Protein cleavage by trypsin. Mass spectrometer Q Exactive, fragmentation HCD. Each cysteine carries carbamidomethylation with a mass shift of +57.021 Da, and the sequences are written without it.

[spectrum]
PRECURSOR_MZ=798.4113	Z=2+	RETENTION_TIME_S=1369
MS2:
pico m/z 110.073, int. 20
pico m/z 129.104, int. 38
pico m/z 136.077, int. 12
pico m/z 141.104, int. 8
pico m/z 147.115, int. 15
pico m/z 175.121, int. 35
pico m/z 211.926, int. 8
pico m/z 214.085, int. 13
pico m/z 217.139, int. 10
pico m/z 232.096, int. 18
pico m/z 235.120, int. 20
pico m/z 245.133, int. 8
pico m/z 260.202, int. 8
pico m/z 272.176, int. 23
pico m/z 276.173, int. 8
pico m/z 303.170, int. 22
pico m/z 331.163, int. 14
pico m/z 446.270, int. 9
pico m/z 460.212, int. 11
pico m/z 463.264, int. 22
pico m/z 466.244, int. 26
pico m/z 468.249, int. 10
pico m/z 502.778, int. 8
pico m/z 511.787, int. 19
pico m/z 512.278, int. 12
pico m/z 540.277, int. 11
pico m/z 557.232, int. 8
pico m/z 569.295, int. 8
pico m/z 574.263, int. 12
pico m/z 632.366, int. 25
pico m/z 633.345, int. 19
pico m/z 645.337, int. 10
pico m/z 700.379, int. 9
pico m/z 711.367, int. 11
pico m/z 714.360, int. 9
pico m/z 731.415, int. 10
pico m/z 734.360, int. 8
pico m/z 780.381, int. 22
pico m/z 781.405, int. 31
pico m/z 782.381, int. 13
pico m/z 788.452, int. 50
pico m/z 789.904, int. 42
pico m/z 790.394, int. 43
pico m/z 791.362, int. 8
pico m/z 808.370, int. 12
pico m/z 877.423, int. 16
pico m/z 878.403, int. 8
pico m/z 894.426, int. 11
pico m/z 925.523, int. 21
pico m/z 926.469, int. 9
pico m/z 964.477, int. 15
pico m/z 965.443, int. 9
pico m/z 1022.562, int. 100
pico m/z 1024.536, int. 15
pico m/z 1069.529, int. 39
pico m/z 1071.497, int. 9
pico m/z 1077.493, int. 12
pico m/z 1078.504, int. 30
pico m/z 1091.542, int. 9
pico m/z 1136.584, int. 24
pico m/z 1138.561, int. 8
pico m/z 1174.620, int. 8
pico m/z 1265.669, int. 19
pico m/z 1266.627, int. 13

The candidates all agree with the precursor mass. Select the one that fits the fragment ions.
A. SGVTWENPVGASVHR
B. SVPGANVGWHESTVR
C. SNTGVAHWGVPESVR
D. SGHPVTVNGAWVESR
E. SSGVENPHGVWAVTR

E
Matched b and y ions by option: 1 for A, 1 for B, 2 for C, 1 for D and 12 for E.

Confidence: high
Peak labels: y1 +R at 175.121, y2 +T at 276.173, y4 +AV at 446.270, y5 +W at 632.366, y6 +V at 731.415, y7 +G at 788.452, y8 +H at 925.523, y8^2+ at 463.264, y9 +P at 1022.562, y9^2+ at 511.787, y10 +N at 1136.584, y11 +E at 1265.669, y13^2+ +GV at 711.367, b3 +SSG at 232.096, b4 +V at 331.163, b5 +E at 460.212, b6 +N at 574.263, b8 +PH at 808.370, b10 +GV at 964.477, y9-H2O^2+ at 502.778, b3-H2O at 214.085, b6-NH3 at 557.232, a4 at 303.170, precursor-NH3^2+ at 789.904, imm. H at 110.073